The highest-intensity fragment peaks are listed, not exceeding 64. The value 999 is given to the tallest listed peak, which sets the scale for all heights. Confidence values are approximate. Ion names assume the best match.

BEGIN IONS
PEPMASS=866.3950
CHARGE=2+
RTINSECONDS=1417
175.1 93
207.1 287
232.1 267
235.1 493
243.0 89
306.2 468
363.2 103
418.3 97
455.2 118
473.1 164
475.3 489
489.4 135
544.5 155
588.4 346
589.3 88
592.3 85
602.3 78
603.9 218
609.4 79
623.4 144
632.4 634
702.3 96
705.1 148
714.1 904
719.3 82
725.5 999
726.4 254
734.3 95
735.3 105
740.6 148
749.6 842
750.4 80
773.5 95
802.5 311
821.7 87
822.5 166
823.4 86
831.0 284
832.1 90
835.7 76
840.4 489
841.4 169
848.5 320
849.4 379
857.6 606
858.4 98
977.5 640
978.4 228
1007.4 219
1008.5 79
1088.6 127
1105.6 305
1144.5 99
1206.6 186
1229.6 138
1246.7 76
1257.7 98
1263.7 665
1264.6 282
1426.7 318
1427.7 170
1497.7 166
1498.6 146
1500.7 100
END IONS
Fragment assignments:
y1: 175.1
a2: 207.1
y2: 232.1
b2: 235.1
b3: 306.2
y4: 418.3
y5: 475.3
y9++: 489.4
y6: 588.4
y6 isotope: 589.3
y11++: 603.9
b6-H2O: 609.4
y12-H2O++: 623.4
y12++: 632.4
y13++: 714.1
y7: 725.5
y7 isotope: 726.4
y14++: 749.6
y8-H2O: 822.5
y8-H2O isotope: 823.4
y15++: 831.0
y8: 840.4
y8 isotope: 841.4
p-H2O++: 857.6
y9: 977.5
y9 isotope: 978.4
b9: 1007.4
b9 isotope: 1008.5
y10-NH3: 1088.6
y10: 1105.6
b10: 1144.5
y11: 1206.6
a11: 1229.6
y12-NH3: 1246.7
b11: 1257.7
y12: 1263.7
y12 isotope: 1264.6
y13: 1426.7
y13 isotope: 1427.7
y14: 1497.7
y14 isotope: 1498.6
b14: 1500.7
Sequence: AYAYGTQHDHLGGEGR (0.99)
Mods: none
Formula: C74H106N24O25
Explained intensity: 81%
Bond coverage: 14 of 15
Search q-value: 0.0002
Measured neutral mass: 1730.775 Da
Order taken from the database: G13-E14

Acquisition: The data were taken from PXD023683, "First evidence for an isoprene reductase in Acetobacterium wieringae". Cleavage enzyme: trypsin. Instrument: Orbitrap Fusion Lumos (fragmentation by HCD). Low-resolution MS/MS; allow 0.5 m/z on fragment masses.